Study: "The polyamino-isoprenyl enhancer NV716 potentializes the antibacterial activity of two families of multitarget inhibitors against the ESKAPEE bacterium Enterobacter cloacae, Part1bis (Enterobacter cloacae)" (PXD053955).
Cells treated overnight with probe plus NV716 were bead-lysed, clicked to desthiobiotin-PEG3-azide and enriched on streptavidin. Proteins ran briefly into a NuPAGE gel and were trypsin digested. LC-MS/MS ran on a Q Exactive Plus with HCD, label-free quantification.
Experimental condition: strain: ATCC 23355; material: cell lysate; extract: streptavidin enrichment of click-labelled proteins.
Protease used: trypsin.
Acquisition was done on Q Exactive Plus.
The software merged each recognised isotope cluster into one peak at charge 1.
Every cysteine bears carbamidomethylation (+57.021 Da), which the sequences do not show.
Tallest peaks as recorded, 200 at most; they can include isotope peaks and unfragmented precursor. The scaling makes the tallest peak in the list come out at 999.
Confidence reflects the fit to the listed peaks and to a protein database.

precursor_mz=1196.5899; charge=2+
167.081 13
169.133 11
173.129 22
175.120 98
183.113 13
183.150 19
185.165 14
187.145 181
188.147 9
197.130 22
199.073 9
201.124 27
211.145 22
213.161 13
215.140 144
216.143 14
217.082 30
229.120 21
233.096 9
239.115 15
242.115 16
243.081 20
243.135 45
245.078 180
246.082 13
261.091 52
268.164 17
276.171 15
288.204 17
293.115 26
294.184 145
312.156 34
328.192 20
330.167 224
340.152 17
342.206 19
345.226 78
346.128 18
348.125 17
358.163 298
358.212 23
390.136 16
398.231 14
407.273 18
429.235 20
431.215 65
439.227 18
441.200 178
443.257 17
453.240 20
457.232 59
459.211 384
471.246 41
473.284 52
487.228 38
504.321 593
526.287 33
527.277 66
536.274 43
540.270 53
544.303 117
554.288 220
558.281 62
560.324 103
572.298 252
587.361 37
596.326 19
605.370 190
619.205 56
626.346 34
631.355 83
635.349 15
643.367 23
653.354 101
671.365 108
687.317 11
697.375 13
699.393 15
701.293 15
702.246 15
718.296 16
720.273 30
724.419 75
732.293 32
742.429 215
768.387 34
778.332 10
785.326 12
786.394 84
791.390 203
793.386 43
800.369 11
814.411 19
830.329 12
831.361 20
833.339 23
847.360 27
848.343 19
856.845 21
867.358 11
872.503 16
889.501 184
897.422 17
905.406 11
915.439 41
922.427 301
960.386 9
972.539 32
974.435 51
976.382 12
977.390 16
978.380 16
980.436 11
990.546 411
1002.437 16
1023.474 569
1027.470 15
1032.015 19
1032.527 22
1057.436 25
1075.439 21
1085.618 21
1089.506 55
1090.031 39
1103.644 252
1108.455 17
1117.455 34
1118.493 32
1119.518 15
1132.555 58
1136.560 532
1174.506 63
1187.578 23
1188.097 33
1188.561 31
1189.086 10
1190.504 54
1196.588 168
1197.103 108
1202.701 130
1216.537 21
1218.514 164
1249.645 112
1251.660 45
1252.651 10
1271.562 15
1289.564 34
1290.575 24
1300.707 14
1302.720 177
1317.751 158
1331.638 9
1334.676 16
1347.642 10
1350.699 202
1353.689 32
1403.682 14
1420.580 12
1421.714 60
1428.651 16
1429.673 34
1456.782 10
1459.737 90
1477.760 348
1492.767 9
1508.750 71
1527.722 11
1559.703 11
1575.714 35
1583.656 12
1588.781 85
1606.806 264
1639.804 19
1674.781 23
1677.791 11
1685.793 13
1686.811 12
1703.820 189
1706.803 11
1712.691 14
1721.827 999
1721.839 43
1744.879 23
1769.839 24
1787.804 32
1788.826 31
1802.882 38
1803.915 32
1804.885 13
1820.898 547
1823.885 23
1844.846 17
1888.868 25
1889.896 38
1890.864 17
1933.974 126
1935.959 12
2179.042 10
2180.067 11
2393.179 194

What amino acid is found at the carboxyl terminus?
K (lysine).

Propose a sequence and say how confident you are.
TLDELVDECDVITFHTPLFK - 99%

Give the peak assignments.
int(PL-CO) at 183.15, int(LV-CO) at 185.17, a2+ at 187.15, a2+ isotope at 188.15, b2-H2O+ at 197.13, int(LD-CO) at 201.12, int(PL) at 211.15, int(LV) at 213.16, b2+ at 215.14, b2+ isotope at 216.14, int(DE-CO) at 217.08, int(LD) at 229.12, int(HT) at 239.12, int(EL) at 243.14, int(DE) at 245.08, int(DE) isotope at 246.08, y2-H2O+ at 276.17, y2+ at 294.18, b3-H2O+ at 312.16, b3+ at 330.17, int(LDE-H2O) at 340.15, int(ELV) at 342.21, int(LDE) at 358.16, int(PLF) at 358.21, y3+ at 407.27, int(DVIT) at 429.24, a4+ at 431.22, b4-H2O+ at 441.20, int(DELV) at 457.23, b4+ at 459.21, int(LDEL) at 471.25, y4+ at 504.32, a5+ at 544.30, b5-H2O+ at 554.29, b5+ at 572.30, y5-H2O+ at 587.36, y5+ at 605.37, a6+ at 643.37, b6-H2O+ at 653.35, b6+ at 671.37, y6-H2O+ at 724.42, y6+ at 742.43, b7-H2O+ at 768.39, b7+ at 786.39, y7+ at 889.50, b8-H2O+ at 897.42, b8+ at 915.44, y8-H2O+ at 972.54, y8+ at 990.55, y17++ at 1032.02, y9-H2O+ at 1085.62, y9+ at 1103.64, p-H2O++ at 1187.58, p-NH3++ at 1188.10, b10+ at 1190.50, y10+ at 1202.70, b11-H2O+ at 1271.56, b11+ at 1289.56, b11+ isotope at 1290.58, y11-NH3+ at 1300.71, y12-H2O+ at 1459.74, y12+ at 1477.76, y13-H2O+ at 1588.78, y13+ at 1606.81, y14-H2O+ at 1703.82, y14+ at 1721.83, b15-H2O+ at 1769.84, b15+ at 1787.80, y15-H2O+ at 1802.88, y15+ at 1820.90, b16+ at 1888.87, y16+ at 1933.97

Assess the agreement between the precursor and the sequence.
The calculated m/z comes out at 1196.5907, for an error of -0.7 ppm.

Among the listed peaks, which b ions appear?
b2, b3, b4, b5, b6, b7, b8, b10, b11, b15 and b16.

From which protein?
Erythronate-4-phosphate dehydrogenase (pdxB, A0ABD0BSI6), residues 160 to 179.

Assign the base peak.
mz=1721.827; ion=y14+; description=the last 14 residues (DECDVITFHTPLFK), charge 1+